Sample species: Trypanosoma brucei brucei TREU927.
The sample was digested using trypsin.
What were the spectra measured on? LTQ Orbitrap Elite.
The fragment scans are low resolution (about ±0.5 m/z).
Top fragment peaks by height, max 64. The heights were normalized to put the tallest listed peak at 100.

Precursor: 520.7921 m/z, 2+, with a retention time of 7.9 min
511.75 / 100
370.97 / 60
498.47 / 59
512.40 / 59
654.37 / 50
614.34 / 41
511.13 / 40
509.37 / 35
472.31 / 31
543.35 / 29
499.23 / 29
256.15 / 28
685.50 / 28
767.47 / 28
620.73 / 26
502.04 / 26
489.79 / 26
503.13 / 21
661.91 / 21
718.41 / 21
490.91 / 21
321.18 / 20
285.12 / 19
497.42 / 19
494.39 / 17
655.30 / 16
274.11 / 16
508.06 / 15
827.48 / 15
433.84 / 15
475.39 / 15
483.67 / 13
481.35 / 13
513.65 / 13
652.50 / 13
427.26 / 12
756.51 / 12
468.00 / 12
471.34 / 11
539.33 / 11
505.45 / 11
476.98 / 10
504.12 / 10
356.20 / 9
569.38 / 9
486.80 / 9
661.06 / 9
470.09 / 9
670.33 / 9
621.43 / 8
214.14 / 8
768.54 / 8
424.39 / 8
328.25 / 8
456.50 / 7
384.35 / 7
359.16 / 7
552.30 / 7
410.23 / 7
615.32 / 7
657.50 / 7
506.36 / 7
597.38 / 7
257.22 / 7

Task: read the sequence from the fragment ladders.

The precursor appears at m/z 520.7921 with charge 2+; its neutral mass is 1039.570 Da.

y series from the C-terminal end, starting value H2O + H+ (19.018):
y2 274.11: +255.09 = a gap consistent with R + V
y4 472.31: +198.20 = a gap consistent with P + T, or V + V
y5 543.35: +71.04 = A
y6 614.34: +70.99 = A
y7 685.50: +71.16 = A
y8 756.51: +71.01 = A
y9 827.48: +70.97 = A
Step from the final y ion to the whole peptide (MH+): 213.10 = a gap consistent with G + R, or N + V

The b series is read from the N-terminus and starts from a proton (1.007):
b2 214.14: +213.13 = a gap consistent with G + R, or N + V
b3 285.12: +70.98 = A
b4 356.20: +71.08 = A
b5 427.26: +71.06 = A
b7 569.38: +142.12 = tentatively A + A
b8 670.33: +100.95 = T
b9 767.47: +97.14 = P
Whole peptide (MH+, less water) minus the last b ion: 255.10 = a gap consistent with R + V

Combined: {213.13}AAAAATP{255.09}. These steps give only the mass of each gap.

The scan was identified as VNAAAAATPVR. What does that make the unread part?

213.13 = VN (calculated 213.111)
255.09 = VR (calculated 255.170)
Total: 1039.577 Da calculated, 1039.570 Da from the precursor.

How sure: strong
Peak labels: 214.14 -> b2; 256.15 -> y2-H2O; 274.11 -> y2; 285.12 -> b3; 328.25 -> a4; 356.20 -> b4; 410.23 -> b5-NH3; 427.26 -> b5; 471.34 -> y10(2+); 472.31 -> y4; 511.75 -> precursor-H2O(2+); 543.35 -> y5; 552.30 -> b7-NH3; 569.38 -> b7; 597.38 -> y6-NH3; 614.34 -> y6; 615.32 -> y6 iso1; 670.33 -> b8; 685.50 -> y7; 756.51 -> y8; 767.47 -> b9; 768.54 -> b9 iso1; 827.48 -> y9